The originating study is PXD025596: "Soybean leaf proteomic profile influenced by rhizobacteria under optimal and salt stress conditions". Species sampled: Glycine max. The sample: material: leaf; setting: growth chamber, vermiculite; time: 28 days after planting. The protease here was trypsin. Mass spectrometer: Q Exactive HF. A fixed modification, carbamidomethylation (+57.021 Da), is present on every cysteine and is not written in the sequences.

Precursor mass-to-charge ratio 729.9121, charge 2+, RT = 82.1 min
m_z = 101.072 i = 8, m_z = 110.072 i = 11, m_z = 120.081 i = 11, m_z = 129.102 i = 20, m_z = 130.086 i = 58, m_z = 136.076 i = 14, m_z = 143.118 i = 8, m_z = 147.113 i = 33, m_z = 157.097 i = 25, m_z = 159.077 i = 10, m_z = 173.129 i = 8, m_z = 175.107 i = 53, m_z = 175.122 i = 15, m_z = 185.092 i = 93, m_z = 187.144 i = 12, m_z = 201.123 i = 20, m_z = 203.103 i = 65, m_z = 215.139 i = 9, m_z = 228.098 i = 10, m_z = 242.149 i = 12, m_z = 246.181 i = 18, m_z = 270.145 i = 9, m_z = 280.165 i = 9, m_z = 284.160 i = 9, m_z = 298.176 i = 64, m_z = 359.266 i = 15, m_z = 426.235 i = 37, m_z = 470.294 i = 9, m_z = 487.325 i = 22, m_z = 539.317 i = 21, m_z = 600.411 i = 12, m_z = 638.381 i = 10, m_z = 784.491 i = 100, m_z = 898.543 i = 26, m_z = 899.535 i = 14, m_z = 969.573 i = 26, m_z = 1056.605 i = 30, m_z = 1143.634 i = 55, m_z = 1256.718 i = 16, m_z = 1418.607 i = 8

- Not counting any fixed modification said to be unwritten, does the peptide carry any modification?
  The answer is no.

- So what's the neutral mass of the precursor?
  1457.810 Da, the result of (m/z minus 1.00728) times 2.

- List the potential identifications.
  TTLSSANPSLQIVK [0.99]

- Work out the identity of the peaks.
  [(101.072, "immonium Q"), (129.102, "y1-H2O"), (130.086, "y1-NH3"), (147.113, "y1"), (159.077, "internal-SA"), (173.129, "internal-LS-CO"), (175.107, "a2"), (185.092, "b2-H2O"), (187.144, "internal-TL-CO"), (201.123, "internal-LS"), (203.103, "b2"), (215.139, "internal-TL"), (242.149, "internal-LQ"), (246.181, "y2"), (298.176, "b3-H2O"), (359.266, "y3"), (426.235, "internal-PSLQ"), (470.294, "y4-NH3"), (487.325, "y4"), (539.317, "internal-PSLQI"), (600.411, "y5"), (784.491, "y7"), (898.543, "y8"), (969.573, "y9"), (1056.605, "y10"), (1143.634, "y11"), (1256.718, "y12")]

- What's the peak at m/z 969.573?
  You are looking at y9 at m/z 969.573, which corresponds to the last 9 residues (ANPSLQIVK), charge 1+.

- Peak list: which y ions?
  y1, y2, y3, y4, y5, y7, y8, y9, y10, y11 and y12.

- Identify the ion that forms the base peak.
  The ion at m/z 784.491 is y7, corresponding to the last 7 residues (PSLQIVK), charge 1+.

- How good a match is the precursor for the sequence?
  By calculation the m/z is 729.9118, which means an error of +0.5 ppm.